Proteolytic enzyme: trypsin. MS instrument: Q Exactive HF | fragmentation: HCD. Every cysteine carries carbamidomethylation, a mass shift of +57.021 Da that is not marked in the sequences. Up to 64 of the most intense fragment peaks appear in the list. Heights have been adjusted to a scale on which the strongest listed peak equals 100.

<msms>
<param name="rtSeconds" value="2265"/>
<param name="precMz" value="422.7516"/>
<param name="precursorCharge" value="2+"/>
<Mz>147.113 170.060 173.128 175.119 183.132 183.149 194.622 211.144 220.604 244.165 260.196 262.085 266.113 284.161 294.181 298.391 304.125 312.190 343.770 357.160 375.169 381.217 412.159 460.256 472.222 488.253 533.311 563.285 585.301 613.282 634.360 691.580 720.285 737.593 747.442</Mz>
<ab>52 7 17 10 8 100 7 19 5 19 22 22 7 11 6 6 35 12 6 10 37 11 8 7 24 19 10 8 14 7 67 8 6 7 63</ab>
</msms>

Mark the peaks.
147.11 [y1 +K]; 260.20 [y2 +I]; 533.31 [y4 +CI]; 634.36 [y5 +T]; 747.44 [y6 +L]; 211.14 [b2 +PL]; 312.19 [b3 +T]; 472.22 [b4 +C]; 585.30 [b5 +I]; 294.18 [b3-H2O]; 183.15 [a2]; 262.09 [internal TC]; 357.16 [internal LTC-H2O]; 375.17 [internal LTC]; 488.25 [internal LTCI]

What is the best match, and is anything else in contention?
PLTCIIK, very high